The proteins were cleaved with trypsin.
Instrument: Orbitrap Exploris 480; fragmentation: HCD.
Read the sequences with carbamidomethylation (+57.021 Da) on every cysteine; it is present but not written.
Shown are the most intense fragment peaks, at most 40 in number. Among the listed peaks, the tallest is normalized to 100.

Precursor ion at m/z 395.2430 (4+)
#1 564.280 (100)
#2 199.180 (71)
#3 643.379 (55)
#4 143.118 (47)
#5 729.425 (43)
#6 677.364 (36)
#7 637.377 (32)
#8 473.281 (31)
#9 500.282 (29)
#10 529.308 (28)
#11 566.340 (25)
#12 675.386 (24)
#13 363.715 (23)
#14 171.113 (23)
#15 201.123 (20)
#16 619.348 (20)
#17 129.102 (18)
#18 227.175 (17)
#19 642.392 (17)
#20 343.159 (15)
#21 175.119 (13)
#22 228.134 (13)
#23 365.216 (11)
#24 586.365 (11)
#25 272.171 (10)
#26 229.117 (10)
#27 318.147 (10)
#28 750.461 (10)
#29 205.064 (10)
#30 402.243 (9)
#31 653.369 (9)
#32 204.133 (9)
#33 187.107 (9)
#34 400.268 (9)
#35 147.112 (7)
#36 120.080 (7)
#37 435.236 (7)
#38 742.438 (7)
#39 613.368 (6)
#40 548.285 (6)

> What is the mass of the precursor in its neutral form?
That works out to 1576.943 Da: (m/z − 1.00728) × 4.

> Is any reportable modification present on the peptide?
None.

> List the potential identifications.
VAVRPAAAISLEKPR
Estimated probability: 0.99

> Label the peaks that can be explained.
y1: 175.119
y2: 272.171
y3: 400.268
y4: 529.308
y5: 642.392
y6: 729.425
y6^2+: 365.216
b2: 171.113
a2: 143.118

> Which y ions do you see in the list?
y1, y2, y3, y4, y5 and y6.

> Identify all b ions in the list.
b2.